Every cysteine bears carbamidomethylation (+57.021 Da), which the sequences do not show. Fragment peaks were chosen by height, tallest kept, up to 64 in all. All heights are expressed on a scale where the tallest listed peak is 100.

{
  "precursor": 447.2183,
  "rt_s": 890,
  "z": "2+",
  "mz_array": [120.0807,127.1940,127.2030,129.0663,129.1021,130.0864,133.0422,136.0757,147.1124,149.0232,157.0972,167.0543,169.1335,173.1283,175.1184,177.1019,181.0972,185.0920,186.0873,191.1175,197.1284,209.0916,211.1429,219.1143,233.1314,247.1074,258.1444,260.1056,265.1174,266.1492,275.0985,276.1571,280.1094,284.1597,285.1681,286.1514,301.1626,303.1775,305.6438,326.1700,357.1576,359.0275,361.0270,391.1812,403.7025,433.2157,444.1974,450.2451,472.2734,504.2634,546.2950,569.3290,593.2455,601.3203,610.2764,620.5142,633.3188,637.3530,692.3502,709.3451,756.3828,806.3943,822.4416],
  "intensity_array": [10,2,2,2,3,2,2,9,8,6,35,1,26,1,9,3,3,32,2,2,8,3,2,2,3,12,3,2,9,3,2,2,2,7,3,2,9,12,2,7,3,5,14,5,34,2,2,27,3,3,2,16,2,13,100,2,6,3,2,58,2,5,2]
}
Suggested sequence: SPVCFQR
Estimated probability: 0.90
Other candidates: none in contention
Mods: only the fixed ones; Formula: C38H60N12O11S; Calculated monoisotopic mass: 892.4225 Da; Mass error: -0.5 ppm; Intensity explained: 68%; Residues whose order the peaks leave open: none
Fragment ions: 120.08 is imm(F); 133.04 is imm(C(cam)); 157.10 is a(2); 169.13 is int PV-28; 175.12 is y(1); 185.09 is b(2); 197.13 is int PV; 260.11 is int VC; 266.15 is b(3)-18; 284.16 is b(3); 285.17 is y(2)-18; 286.15 is y(2)-17; 303.18 is y(2); 305.64 is y(4)^2; 357.16 is int PVC; 403.70 is y(6)^2; 433.22 is y(3)-17; 450.25 is y(3); 593.25 is y(4)-17; 610.28 is y(4); 709.35 is y(5); 806.39 is y(6)

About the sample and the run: The peptides result from digestion with trypsin. Ions fragmented via HCD.